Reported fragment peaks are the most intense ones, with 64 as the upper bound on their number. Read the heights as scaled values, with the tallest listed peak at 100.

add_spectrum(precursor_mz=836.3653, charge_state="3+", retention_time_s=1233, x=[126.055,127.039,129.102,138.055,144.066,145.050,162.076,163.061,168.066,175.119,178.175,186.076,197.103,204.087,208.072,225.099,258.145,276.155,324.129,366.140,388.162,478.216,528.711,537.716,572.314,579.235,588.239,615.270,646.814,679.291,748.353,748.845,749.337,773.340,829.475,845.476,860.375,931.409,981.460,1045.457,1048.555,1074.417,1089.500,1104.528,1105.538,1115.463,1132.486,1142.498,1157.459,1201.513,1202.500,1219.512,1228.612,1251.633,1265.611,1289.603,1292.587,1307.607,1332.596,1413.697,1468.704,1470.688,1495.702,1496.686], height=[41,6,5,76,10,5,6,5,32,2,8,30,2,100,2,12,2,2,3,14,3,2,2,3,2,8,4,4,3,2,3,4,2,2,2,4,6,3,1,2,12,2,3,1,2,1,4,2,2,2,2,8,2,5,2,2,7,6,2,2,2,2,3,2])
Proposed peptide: SHYSSHSSSNTLSSNASSAHSDEK, 99%
Explained intensity: 17%
Bond coverage: 13 of 23
Observed mass: 2506.074 Da
Peptide ends: one end was not made by the enzyme
Stretches of unproven order: S1-H2, S4-N10, S18-A19, S21-D22, E23-K24
Peak labels: y1-H2O at 129.102, a2 at 197.103, b2 at 225.099, y2-H2O at 258.145, y2 at 276.155, b3 at 388.162, y4 at 478.216, b10-H2O++ at 528.711, b10++ at 537.716, b11-H2O++ at 579.235, b11++ at 588.239, y5 at 615.270, b13-H2O++ at 679.291, y7 at 773.340, y8 at 860.375, y9 at 931.409, y10 at 1045.457, b10 at 1074.417, y11-NH3 at 1115.463, y11 at 1132.486, b11-H2O at 1157.459, y12-H2O at 1201.513, y12-NH3 at 1202.500, y12 at 1219.512, y13 at 1332.596

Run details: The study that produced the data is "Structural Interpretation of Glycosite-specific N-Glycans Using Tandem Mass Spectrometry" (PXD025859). Experimental condition: organism: Mus musculus; material: brain; treatment: sialidase. The protease used was trypsin. Mass spectrometer: Orbitrap Fusion Lumos. Fragmentation method: HCD.